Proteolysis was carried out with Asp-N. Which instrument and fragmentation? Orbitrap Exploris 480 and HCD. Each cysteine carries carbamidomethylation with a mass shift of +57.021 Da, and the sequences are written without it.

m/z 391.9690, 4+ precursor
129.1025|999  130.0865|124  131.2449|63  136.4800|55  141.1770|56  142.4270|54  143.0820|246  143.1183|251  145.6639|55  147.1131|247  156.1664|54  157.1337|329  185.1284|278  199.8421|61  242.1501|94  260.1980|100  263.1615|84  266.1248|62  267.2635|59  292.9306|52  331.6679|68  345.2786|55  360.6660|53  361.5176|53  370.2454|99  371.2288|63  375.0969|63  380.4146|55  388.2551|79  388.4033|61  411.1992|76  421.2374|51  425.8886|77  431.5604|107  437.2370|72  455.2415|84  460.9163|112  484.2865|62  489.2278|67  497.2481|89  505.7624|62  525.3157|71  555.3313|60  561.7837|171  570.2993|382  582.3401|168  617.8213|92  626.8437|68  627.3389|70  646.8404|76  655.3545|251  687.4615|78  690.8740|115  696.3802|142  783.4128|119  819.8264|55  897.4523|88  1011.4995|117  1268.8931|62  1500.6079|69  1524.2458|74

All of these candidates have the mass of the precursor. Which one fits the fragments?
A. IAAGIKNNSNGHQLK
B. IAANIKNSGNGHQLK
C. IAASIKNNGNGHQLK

Selected: A, IAAGIKNNSNGHQLK. b and y ions with a match: 17 for A, 12 for B and 12 for C.

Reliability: high
Explained peaks: 129.1025 [y1-H2O]; 570.2993 [y10²⁺]; 157.1337 [a2]; 185.1284 [b2]; 655.3545 [y12²⁺]; 147.1131 [y1]; 143.0820 [int(AA)]; 561.7837 [y10-NH3²⁺]; 582.3401 [y5]; 696.3802 [y6]; 130.0865 [y1-NH3]; 783.4128 [y7]; 1011.4995 [y9]; 690.8740 [y13²⁺]; 460.9163 [y13³⁺]; 260.1980 [y2]; 370.2454 [y3-H2O]; 242.1501 [int(QL)]; 497.2481 [y9-H2O²⁺]; 897.4523 [y8]; 263.1615 [y4²⁺]; 388.2551 [y3]; 646.8404 [y12-NH3²⁺]; 437.2370 [y12³⁺]; 525.3157 [y4]; 626.8437 [y11²⁺]; 371.2288 [y3-NH3]; 266.1248 [int(HQ)]